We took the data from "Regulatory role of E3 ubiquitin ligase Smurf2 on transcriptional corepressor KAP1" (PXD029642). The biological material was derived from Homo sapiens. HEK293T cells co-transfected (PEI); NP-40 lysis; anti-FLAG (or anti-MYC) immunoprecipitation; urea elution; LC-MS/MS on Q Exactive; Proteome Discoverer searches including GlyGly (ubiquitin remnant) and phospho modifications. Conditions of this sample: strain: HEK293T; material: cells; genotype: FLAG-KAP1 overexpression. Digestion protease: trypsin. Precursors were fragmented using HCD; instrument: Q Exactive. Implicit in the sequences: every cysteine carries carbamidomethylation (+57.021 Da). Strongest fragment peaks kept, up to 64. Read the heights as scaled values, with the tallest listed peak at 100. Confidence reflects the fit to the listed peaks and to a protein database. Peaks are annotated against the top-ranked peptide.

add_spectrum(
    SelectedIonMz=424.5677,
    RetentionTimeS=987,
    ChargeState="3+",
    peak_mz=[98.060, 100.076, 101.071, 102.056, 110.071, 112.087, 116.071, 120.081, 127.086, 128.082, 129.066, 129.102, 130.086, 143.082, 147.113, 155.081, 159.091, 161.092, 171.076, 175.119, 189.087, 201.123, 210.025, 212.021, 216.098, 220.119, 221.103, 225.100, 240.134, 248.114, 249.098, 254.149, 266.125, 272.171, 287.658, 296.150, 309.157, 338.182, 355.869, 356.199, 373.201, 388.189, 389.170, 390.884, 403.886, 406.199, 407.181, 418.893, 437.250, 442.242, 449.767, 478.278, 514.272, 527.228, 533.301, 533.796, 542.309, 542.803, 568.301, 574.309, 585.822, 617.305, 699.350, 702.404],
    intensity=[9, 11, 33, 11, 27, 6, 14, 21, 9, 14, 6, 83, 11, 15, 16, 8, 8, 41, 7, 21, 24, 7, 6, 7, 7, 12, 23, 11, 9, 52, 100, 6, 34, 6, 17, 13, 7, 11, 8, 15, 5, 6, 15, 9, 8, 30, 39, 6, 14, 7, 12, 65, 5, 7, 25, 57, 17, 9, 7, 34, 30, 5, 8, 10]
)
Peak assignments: y1 +R = 175.119 | y2 +Y = 338.182 | y3 +V = 437.250 | y4 +H = 574.309 | y4++ = 287.658 | y5 +K = 702.404 | y7++ +PV = 449.767 | y8++ +G = 478.278 | y9++ +Q = 542.309 | y10++ +S = 585.822 | y10+++ = 390.884 | b2 +TS = 189.087 | y9-NH3++ = 533.796 | b2-H2O = 171.076 | a2 = 161.092 | precursor-NH3+++ = 418.893 | GPV internal = 254.149 | imm(Q) = 101.071 | imm(H) = 110.071 | imm(R-NH3) = 112.087
Call: TSQGPVKHVYR
Probability correct: 0.99
Modified residues: none
Chemical formula: C56H90N18O16
Bonds covered: 9 of 10
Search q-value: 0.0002
Protein: BTB/POZ domain-containing protein KCTD2 (KCTD2, Q14681)
Position in protein: 178-188
Species: Homo sapiens
Neutral mass: 1270.681 Da
Order not shown by the fragments: P5-V6